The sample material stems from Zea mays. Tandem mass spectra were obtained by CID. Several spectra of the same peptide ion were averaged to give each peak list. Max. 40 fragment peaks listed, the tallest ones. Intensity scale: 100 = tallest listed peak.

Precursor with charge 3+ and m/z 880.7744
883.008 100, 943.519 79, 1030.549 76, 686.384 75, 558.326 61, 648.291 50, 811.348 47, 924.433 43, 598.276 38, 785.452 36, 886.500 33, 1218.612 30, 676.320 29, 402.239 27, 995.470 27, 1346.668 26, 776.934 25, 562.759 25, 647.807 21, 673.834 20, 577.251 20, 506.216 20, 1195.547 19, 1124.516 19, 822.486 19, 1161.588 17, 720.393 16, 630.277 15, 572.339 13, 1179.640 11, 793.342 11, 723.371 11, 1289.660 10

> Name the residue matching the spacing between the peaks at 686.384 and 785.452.
gap=99.068; residue=valine (V); residue mass=99.068

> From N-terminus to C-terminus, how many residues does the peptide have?
It has 26 residues.

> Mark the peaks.
943.519 (y9), 1030.549 (y10), 686.384 (y6), 558.326 (y5), 648.291 (b6), 811.348 (b7), 924.433 (b8), 785.452 (y7), 886.500 (y8), 1218.612 (y12), 402.239 (y3), 995.470 (b9), 1346.668 (y14), 673.834 (y14(2+)), 577.251 (b5), 506.216 (b4), 1195.547 (b11), 1124.516 (b10), 1161.588 (y11), 630.277 (b6-18), 793.342 (b7-18), 723.371 (y15(2+))

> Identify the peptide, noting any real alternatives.
* TFQEAAYLAEAVGAGMSGTVQGVLNR (0.99)

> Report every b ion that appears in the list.
b4, b5, b6, b7, b8, b9, b10 and b11.